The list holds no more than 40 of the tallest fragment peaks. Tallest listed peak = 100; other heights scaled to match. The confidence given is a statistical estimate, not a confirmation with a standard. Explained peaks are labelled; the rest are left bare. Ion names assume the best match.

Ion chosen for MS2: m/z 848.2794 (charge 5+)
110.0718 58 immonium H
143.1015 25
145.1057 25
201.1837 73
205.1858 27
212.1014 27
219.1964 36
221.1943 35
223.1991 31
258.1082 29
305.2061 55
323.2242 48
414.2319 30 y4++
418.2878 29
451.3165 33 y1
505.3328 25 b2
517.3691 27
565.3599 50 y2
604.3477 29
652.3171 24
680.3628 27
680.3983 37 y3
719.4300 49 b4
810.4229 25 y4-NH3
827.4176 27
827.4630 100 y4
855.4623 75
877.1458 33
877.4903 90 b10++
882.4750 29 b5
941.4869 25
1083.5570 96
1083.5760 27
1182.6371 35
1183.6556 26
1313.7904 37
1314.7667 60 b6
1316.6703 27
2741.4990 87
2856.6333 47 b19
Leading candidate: (itraq8)-SIVDYK(itraq8)PNLDLLEQQHQLIQEALIFDNK(itraq8) - 90%
PTMs: an iTRAQ 8-plex tag on the N-terminus, an iTRAQ 8-plex tag on K6 and an iTRAQ 8-plex tag on K28 | Formula: C171[13C]21H310N47[15N]3O56 | Precursor error: +1.0 ppm | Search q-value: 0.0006 | Order taken from the database: S1-I2, V3-D4, P7-D10, L11-I19, Q20-I24

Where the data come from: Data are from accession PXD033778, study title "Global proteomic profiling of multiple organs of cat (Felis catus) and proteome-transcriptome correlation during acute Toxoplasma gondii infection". The sample analysed here came from Felis catus. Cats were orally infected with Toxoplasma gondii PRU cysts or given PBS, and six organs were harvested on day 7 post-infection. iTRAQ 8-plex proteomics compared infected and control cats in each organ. The sample: time: 7 days post-infection. Proteolysis: trypsin. Instrument for these spectra: TripleTOF 5600.